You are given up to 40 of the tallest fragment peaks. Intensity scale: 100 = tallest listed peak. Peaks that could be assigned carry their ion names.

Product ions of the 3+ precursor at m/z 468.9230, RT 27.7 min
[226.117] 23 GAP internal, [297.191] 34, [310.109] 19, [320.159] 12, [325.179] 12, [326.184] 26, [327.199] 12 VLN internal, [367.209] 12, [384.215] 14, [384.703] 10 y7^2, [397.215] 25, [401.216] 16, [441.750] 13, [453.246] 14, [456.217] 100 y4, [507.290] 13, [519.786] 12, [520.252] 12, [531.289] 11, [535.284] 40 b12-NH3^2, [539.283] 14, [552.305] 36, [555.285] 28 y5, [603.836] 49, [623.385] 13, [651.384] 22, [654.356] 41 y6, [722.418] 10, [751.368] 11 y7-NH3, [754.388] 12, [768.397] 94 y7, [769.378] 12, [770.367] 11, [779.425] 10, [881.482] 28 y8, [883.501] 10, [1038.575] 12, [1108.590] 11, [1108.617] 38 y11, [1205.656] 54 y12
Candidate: AGAPAGVLNVVHGDK
Confidence: 99%
Could also be: none close
Molecular formula: C61H101N19O19
Theoretical neutral mass: 1403.7521 Da
Backbone bonds with an ion: 7 of 14
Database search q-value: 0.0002
Protein match: methylmalonate-semialdehyde dehydrogenase (CoA acylating) (CCNA_02357, A0A0H3CA89)
Organism: Caulobacter vibrioides
Precursor neutral mass: 1403.747 Da
Specificity: one end was not made by the enzyme
Order not fixed by the main ion series: A1-A3, A5-V7, H12-K15

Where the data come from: The sample was obtained from Caulobacter vibrioides NA1000. Conditions of this sample: strain: NA1000; medium: PYE. For digestion, trypsin was used. Source instrument: timsTOF Pro.